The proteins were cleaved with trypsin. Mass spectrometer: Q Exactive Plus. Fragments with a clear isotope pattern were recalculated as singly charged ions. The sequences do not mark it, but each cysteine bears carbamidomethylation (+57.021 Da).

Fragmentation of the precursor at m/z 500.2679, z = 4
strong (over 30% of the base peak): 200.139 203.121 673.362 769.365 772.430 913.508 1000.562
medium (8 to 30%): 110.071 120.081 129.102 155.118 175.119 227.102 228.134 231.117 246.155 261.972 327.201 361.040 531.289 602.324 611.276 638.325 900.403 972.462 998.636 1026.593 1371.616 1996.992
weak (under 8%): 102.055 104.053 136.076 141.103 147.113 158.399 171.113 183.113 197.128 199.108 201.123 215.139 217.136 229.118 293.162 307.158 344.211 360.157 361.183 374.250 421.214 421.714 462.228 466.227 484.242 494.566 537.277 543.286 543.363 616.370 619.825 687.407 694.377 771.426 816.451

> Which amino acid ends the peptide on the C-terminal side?
Arginine [R].

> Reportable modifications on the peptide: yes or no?
Yes; oxidation on M1.

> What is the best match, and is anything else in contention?
M[Oxidation]KHTVEVMIPEAEIKAR [95%]

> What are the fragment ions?
imm(E)	102.055
imm(M)	104.053
imm(H)	110.071
y1	175.119
y2	246.155
b5 2+	307.158
y6 2+	344.211
int. EVM	360.157
y3	374.250
b7 2+	421.214
y5	616.370
y6	687.407
y7	816.451
y8	913.508
b8	972.462
y9	1026.593